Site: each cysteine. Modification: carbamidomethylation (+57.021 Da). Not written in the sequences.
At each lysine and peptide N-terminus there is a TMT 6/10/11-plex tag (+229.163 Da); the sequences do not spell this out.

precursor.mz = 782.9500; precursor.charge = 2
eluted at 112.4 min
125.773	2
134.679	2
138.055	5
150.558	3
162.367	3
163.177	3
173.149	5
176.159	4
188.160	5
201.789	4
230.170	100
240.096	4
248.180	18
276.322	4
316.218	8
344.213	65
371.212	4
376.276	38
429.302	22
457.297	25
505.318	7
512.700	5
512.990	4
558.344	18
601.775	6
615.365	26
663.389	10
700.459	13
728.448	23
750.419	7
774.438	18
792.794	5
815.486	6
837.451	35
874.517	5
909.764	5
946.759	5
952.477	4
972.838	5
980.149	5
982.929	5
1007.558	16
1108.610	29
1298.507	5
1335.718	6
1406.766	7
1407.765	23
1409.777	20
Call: NLTGLSSGTEK
ID confidence: confident
Also possible: none in contention
Calculated mass: 1563.8874 Da
Precursor error: -1.2 ppm
Cleavages seen: 9 of 10
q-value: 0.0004
Ions assigned: whole tag 230.170; b(1)+ 344.213; y(1)+ 376.276; y(6)+ 837.451; y(9)+ 1108.610; b(4)+ 615.365; b(2)+ 457.297; b(5)+ 728.448; a(2)+ 429.302; parent-NH3++ 774.438; b(3)+ 558.344; y(8)+ 1007.558; a(5)+ 700.459; y(4)+ 663.389; a(1)+ 316.218; y(5)+ 750.419; y(2)+ 505.318; b(6)+ 815.486

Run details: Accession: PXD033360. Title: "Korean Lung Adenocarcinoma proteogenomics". Sample organism: Homo sapiens. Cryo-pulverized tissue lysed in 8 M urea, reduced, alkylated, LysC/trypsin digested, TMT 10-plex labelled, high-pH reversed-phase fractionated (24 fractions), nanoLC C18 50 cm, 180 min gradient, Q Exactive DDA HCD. Recorded for this sample: material: lung tissue; clinical group: never-smoker lung adenocarcinoma without EGFR or ALK alteration; extract: tryptic peptides, high-pH reversed-phase fraction, global proteome; fraction: 5. Proteolysis was carried out with trypsin. For these measurements the instrument was Q Exactive and fragmentation was done by HCD.